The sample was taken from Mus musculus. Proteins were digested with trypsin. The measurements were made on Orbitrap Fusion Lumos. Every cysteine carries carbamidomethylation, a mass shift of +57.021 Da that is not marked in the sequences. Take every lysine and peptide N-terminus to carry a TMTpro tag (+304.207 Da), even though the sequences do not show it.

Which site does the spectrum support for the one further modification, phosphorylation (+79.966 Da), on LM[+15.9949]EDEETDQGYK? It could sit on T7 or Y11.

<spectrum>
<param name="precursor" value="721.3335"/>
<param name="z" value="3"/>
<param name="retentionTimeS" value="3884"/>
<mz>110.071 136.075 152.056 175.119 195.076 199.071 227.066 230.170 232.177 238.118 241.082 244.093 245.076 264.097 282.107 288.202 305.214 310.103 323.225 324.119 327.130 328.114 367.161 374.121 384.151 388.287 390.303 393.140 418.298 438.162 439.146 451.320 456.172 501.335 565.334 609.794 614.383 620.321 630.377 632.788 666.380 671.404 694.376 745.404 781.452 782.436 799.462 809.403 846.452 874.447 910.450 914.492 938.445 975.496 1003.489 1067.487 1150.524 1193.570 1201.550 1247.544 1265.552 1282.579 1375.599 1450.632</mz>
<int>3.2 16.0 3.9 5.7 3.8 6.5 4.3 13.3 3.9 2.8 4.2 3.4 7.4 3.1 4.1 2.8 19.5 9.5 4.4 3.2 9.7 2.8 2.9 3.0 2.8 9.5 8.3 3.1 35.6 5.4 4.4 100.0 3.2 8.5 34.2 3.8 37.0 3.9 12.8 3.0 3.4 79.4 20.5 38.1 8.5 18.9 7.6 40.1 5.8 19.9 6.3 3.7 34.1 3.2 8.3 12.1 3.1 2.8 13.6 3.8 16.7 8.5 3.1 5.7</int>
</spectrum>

There is a fit between y2 at 614.383, y3 at 671.404 and y4 at 799.462 and T7, and none between y2 at 614.383, y3 at 671.404 and y4 at 799.462 and Y11. The peptide is LM[+15.9949]EDEET[+79.9663]DQGYK; the site is T7.

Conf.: 0.99
Peak annotations: 451.320 y1; 614.383 y2; 671.404 y3; 799.462 y4; 914.492 y5; 418.298 b1; 565.334 b2; 694.376 b3; 809.403 b4; 938.445 b5; 1067.487 b6; 781.452 y4-H2O; 782.436 y4-NH3; 501.335 b2-CH4SO; 630.377 b3-CH4SO; 745.404 b4-CH4SO; 874.447 b5-CH4SO; 1003.489 b6-CH4SO; 1150.524 b7-H3PO4; 1265.552 b8-H3PO4; 1450.632 b10-H3PO4; 390.303 a1; 666.380 a3; 910.450 a5; 227.066 int. ED-H2O; 244.093 int. DQ; 245.076 int. ED; 374.121 int. EDE; 136.075 imm Y; 305.214 whole tag